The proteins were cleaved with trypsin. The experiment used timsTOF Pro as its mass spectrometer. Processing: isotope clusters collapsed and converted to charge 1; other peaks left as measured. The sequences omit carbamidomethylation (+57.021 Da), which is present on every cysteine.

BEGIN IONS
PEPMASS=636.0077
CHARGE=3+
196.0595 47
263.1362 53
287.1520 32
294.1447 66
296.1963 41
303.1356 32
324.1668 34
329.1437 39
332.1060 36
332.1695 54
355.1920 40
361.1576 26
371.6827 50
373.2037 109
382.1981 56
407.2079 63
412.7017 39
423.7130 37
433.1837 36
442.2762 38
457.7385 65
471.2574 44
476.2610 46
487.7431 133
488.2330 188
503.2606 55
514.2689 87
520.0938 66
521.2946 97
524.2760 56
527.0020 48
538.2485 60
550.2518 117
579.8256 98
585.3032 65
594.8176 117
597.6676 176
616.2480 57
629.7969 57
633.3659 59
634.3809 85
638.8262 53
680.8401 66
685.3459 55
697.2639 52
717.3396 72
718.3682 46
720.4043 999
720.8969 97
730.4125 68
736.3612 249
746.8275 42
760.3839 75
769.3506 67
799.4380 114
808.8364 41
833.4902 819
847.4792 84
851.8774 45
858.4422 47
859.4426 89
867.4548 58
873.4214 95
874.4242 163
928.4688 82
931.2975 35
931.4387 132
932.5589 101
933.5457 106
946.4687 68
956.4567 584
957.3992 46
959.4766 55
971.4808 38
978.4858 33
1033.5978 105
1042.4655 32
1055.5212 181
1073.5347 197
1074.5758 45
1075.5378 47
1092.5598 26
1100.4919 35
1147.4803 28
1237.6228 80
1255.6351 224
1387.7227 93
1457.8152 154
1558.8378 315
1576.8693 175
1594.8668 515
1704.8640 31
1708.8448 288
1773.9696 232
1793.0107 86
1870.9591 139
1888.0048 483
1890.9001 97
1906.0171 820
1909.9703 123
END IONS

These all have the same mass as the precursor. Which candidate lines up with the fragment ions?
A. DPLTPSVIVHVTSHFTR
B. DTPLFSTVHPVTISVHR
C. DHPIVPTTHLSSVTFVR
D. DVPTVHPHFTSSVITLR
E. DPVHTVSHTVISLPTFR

DPVHTVSHTVISLPTFR, listed as E. Matched b and y ions: 4 for A, 1 for B, 1 for C, 1 for D and 13 for E.

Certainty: 99%
Peak identities: 633.3659 = y5, 720.4043 = y6, 833.4902 = y7, 932.5589 = y8, 1033.5978 = y9, 1457.8152 = y13, 1594.8668 = y14, 847.4792 = y15²⁺, 597.6676 = y16³⁺, 550.2518 = b5, 736.3612 = b7, 873.4214 = b8, 487.7431 = b9²⁺, 1073.5347 = b10, 503.2606 = y4-NH3, 720.8969 = y13-NH3²⁺, 1576.8693 = y14-H2O, 1773.9696 = y16-NH3, 294.1447 = b3-H2O, 956.4567 = b9-H2O, 1055.5212 = b10-H2O, 1255.6351 = b12-H2O, 1906.0171 = p, 324.1668 = VSH internal